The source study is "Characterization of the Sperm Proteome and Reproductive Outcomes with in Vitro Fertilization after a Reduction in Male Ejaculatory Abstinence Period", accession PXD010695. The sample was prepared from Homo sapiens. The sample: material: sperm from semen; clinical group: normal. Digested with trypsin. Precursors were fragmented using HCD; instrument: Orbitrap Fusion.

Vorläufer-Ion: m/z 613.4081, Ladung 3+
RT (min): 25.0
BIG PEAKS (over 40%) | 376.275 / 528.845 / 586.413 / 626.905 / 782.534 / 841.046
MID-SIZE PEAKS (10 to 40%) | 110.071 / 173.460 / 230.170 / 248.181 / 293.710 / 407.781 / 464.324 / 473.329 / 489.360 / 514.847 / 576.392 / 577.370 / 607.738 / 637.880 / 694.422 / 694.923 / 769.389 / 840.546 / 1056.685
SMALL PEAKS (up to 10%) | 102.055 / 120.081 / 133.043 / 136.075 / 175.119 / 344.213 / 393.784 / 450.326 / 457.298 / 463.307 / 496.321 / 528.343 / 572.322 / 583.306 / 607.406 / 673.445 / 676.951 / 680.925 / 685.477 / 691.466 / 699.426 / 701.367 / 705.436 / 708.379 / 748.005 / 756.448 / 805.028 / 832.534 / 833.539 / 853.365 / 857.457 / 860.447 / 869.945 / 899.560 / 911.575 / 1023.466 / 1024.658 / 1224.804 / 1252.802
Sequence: [+229.1629]-NIK[+229.1629]LEPVPLK[+229.1629]
Probability correct: 99%
Modified residues: a TMT 6/10/11-plex tag on the N-terminus, a TMT 6/10/11-plex tag on K3 and a TMT 6/10/11-plex tag on K10 | Formula: C78[13C]12H155N16[15N]3O20 | Cleavages seen: 9 of 9 | Protein's organism: Homo sapiens | Precursor neutral mass: 1837.202 Da | Order not fixed by the main ion series: none
Matched peaks: 376.28 = y1 | 489.36 = y2 | 586.41 = y3 | 293.71 = y3++ | 685.48 = y4 | 782.53 = y5 | 911.58 = y6 | 1024.66 = y7 | 691.47 = y8++ | 748.01 = y9++ | 344.21 = b1 | 457.30 = b2 | 407.78 = b3++ | 464.32 = b4++ | 1056.69 = b5 | 528.85 = b5++ | 577.37 = b6++ | 1252.80 = b7 | 626.91 = b7++ | 1224.80 = a7 | 607.41 = parent-H2O+++ | 607.74 = parent-NH3+++ | 102.06 = Imm-E | 230.17 = cleaved tag